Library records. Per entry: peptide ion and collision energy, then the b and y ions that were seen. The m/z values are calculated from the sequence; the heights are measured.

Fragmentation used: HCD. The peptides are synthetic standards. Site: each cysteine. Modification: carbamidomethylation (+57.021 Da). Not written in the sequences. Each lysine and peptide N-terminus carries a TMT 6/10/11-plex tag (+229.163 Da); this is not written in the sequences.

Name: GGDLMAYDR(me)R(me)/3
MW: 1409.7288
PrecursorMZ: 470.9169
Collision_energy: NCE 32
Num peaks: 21
180.1293 100 y2++
189.1346 23 y1
237.6428 3 y3++
287.1917 2 b1
319.1745 3 y4++
344.2131 2 b2
354.6930 5 y5++
359.2514 9 y2
420.2133 4 y6++
459.2401 67 b3
474.2783 2 y3
476.7553 54 y7++
562.7795 2 y9++
572.3242 48 b4
611.8080 5 b9++
637.3416 2 y4
703.3646 16 b5
708.3787 2 y5
774.4017 8 b6
937.4651 2 b7
1052.4921 14 b8

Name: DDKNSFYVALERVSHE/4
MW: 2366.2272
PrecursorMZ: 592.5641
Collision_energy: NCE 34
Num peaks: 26
148.0604 16 y1
285.1194 14 y2
314.1641 5 y5++
345.1971 9 b1
372.1514 5 y3
378.6854 5 y6++
409.2446 5 b3++
435.2274 7 y7++
460.2241 9 b2
466.2661 14 b4++
470.7460 11 y8++
509.7821 59 b5++
520.2802 7 y9++
583.3163 100 b6++
627.3209 7 y5
633.0122 23 b12+++
664.8480 100 b7++
666.0350 7 b13+++
695.0457 82 b14+++
714.3822 32 b8++
740.7319 25 b15+++
749.9008 25 b9++
756.3635 14 y6
869.4476 20 y7
940.4847 45 y8
1039.5531 9 y9

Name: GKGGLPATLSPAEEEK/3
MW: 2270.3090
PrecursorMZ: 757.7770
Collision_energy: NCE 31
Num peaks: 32
376.2757 16 y1
379.7499 4 b4++
436.2919 35 b5++
466.2503 38 y6++
484.8183 4 b6++
505.3183 16 y2
509.7664 11 y7++
520.3369 28 b7++
570.8607 59 b8++
627.4027 56 b9++
634.3609 20 y3
644.4496 1 b2
670.9188 100 b10++
700.8771 5 y11++
719.4451 1 b11++
754.9637 7 b12++
763.4035 19 y4
819.4850 7 b13++
834.4406 18 y5
871.5765 20 b5
884.0063 4 b14++
931.4934 90 y6
948.5276 3 b15++
1018.5255 39 y7
1039.6664 6 b7
1131.6095 10 y8
1140.7141 8 b8
1232.6571 6 y9
1253.7982 10 b9
1303.6943 2 y10
1340.8302 16 b10
1400.7471 8 y11

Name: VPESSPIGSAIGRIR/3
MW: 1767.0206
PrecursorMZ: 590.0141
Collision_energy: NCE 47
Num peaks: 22
175.1190 25 y1
288.2030 6 y2
307.7085 3 y5++
329.2386 100 b1
386.7430 3 y7++
415.2538 3 y8++
426.2914 3 b2
444.3041 2 y3
471.7958 1 y9++
501.3256 5 y4
520.3222 9 y10++
555.3340 28 b3
563.8382 2 y11++
607.3542 3 y12++
642.3660 22 b4
685.4468 3 y6
720.4019 7 y14++
729.3980 30 b5
772.4788 4 y7
829.5002 11 y8
942.5844 4 y9
1039.6371 4 y10

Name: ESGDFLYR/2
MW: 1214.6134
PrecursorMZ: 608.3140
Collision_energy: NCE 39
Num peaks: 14
175.1190 59 y1
338.1823 8 y2
359.2128 17 b1
446.2448 5 b2
451.2664 4 y3
503.2663 4 b3
598.3348 64 y4
618.2932 100 b4
713.3617 1 y5
765.3616 51 b5
770.3832 3 y6
857.4152 16 y7
878.4457 25 b6
1041.5090 6 b7

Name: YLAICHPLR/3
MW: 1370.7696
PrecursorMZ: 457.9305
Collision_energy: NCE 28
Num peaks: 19
175.1190 14 y1
193.1315 2 y3++
261.6610 15 y4++
288.2030 3 y2
341.6763 14 y5++
385.2558 100 y3
393.2336 8 b1
398.2184 4 y6++
433.7369 2 y7++
490.2789 2 y8++
494.2678 9 b6++
506.3176 20 b2
522.3147 42 y4
577.3547 69 b3
682.3453 30 y5
690.4388 40 b4
795.4294 4 y6
850.4694 26 b5
866.4665 2 y7

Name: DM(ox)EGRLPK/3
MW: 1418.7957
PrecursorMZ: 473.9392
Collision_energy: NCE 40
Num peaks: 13
237.1679 18 y2++
345.1971 65 b1
371.7605 2 y4++
376.2757 35 y1
400.2712 49 y5++
417.7025 3 b5++
464.7925 14 y6++
473.3285 100 y2
492.2325 3 b2
538.3102 3 y7++
586.4125 14 y3
621.2751 2 b3
678.2966 1 b4

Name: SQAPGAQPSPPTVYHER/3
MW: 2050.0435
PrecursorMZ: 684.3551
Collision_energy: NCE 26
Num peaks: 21
175.1190 3 y1
304.1616 2 y2
441.2205 3 y3
445.2608 5 b2
451.2299 5 y7++
499.7563 100 y8++
516.2979 52 b3
543.2723 4 y9++
591.7988 26 y10++
604.2838 5 y4
670.3721 25 b5
703.3522 2 y5
741.4092 39 b6
768.3837 1 y14++
804.3999 3 y6
869.4678 70 b7
901.4526 16 y7
998.5054 49 y8
1053.5526 18 b9
1085.5375 8 y9
1182.5902 46 y10

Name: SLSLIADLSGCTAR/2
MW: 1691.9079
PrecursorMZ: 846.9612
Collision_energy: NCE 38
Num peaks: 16
175.1190 51 y1
246.1561 13 y2
317.2022 60 b1
430.2863 30 b2
517.3184 57 b3
630.4024 50 b4
651.2879 14 y6
743.4865 37 b5
764.3719 100 y7
879.3989 12 y8
929.5505 67 b7
950.4360 30 y9
1042.6345 16 b8
1063.5200 21 y10
1263.6361 18 y12
1376.7202 12 y13

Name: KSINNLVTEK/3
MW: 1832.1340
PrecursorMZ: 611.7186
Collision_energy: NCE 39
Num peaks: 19
294.2177 7 b1++
303.6866 1 y3++
337.7337 22 b2++
376.2757 29 y1
394.2757 12 b3++
451.2972 38 b4++
505.3183 14 y2
508.3187 100 b5++
564.8607 43 b6++
587.4281 3 b1
606.3660 52 y3
614.3949 14 b7++
664.9188 3 b8++
674.4601 2 b2
705.4344 18 y4
729.4401 1 b9++
818.5185 3 y5
901.5871 2 b4
932.5614 1 y6

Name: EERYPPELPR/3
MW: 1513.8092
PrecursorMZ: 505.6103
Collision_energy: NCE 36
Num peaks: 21
175.1190 41 y1
272.1717 13 y2
306.1792 10 y5++
322.6819 100 b3++
354.7056 29 y6++
359.2128 20 b1
385.2558 34 y3
404.2136 21 b4++
452.7399 7 b5++
488.2554 18 b2
501.2663 6 b6++
514.2984 24 y4
565.7876 94 b7++
578.8091 33 y9++
611.3511 73 y5
622.3297 31 b8++
644.3565 6 b3
670.8560 12 b9++
708.4039 80 y6
871.4672 24 y7
1130.5680 7 b7